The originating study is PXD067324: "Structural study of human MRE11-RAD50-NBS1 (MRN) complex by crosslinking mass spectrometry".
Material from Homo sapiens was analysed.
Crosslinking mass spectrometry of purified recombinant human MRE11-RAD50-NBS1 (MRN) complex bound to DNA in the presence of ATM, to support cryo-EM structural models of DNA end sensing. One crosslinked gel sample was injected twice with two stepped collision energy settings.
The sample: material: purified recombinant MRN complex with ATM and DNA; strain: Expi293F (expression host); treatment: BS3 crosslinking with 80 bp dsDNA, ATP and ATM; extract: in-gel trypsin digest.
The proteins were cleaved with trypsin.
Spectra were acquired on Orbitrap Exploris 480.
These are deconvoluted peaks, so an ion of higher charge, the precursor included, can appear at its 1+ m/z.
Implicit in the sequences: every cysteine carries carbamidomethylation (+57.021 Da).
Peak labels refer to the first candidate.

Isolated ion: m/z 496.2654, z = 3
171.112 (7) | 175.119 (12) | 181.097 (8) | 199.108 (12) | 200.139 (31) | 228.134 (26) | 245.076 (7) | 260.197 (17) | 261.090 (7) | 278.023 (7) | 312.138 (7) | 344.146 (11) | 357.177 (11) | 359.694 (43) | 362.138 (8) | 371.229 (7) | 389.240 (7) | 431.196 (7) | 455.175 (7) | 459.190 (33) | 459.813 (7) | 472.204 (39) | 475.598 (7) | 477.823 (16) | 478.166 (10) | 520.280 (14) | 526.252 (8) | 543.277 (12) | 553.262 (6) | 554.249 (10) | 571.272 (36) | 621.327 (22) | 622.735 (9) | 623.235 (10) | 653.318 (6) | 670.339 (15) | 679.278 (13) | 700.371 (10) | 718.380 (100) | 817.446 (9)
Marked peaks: 171.112 is PT-CO internal | 181.097 is PT-H2O internal | 199.108 is PT internal | 200.139 is a2+ | 228.134 is b2+ | 245.076 is ED internal | 260.197 is y2+ | 261.090 is ME internal | 344.146 is EDV internal | 357.177 is b3+ | 359.694 is y6++ | 362.138 is TME internal | 371.229 is y3-H2O+ | 389.240 is y3+ | 455.175 is b4-NH3+ | 459.190 is PTME internal | 472.204 is b4+ | 520.280 is y4+ | 543.277 is a5+ | 553.262 is b5-H2O+ | 554.249 is b5-NH3+ | 571.272 is b5+ | 621.327 is y5+ | 653.318 is b6-NH3+ | 670.339 is b6+ | 700.371 is y6-H2O+ | 718.380 is y6+ | 817.446 is y7+
Plausible peptides:
1) NLEDVVVPTMEIK - 0.99
PTMs: none
Molecular formula: C65H111N15O22S
Precursor mass error: -0.3 ppm
Intensity explained: 82%
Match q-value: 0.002
Source protein: Serine-protein kinase ATM (ATM, Q13315)
Measured neutral mass: 1485.774 Da
Order not fixed by the main ion series: N1-L2, I12-K13